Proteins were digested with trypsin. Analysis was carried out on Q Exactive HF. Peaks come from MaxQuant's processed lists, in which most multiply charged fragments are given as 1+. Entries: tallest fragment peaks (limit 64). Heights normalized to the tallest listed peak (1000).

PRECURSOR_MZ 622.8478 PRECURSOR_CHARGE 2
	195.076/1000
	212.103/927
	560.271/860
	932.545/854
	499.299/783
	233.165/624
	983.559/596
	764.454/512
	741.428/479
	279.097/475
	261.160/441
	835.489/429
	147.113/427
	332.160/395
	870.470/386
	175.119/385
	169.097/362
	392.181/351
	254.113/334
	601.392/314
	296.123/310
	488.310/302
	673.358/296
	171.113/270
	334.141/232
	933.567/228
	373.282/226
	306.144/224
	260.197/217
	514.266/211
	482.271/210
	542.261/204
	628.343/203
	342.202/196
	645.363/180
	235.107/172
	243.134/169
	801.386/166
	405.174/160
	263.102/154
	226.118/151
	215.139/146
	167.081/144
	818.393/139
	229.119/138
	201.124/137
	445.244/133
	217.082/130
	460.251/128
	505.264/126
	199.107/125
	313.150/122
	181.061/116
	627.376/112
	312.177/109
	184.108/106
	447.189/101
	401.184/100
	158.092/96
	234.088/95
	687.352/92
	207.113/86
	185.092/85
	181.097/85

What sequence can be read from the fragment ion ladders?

With a charge of 2+, the precursor at m/z 622.8478 amounts to 1243.681 Da as a neutral molecule.

Beginning at water plus a proton (19.018), read the y ions from the C-terminus:
y1 147.113: +128.095 = K
y2 260.197: +113.084 = L/I
y3 373.282: +113.085 = L/I
y4 488.310: +115.028 = D
y5 601.392: +113.082 = L/I
y6 764.454: +163.062 = Y
y7 835.489: +71.035 = A
y8 932.545: +97.056 = P
MH+ exceeds the last y ion by 312.14, corresponding to a stretch of undetermined residues

b series (read from the N-terminus; start 1.007, a proton):
b2 212.103: +211.096 = a gap consistent with N + P
b3 313.150: +101.047 = T

Combined: [211.096 Da]TPAYLDLLK. These steps give only the mass of each gap. Mass does not tell L from I, so L stands for either.

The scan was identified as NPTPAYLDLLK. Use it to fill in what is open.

211.096 Da is NP, whose residues add up to 211.096.
Peptide mass: 1243.681 Da (calculated).

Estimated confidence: 99%
Ions assigned:
147.113,y1+
184.108,a2+
195.076,b2-NH3+
212.103,b2+
260.197,y2+
296.123,b3-NH3+
313.150,b3+
332.160,int. PAY
342.202,int. LDL
373.282,y3+
392.181,int. YLD
445.244,int. PAYL
488.310,y4+
505.264,int. YLDL
560.271,int. PAYLD
601.392,y5+
673.358,int. PAYLDL
764.454,y6+
835.489,y7+
932.545,y8+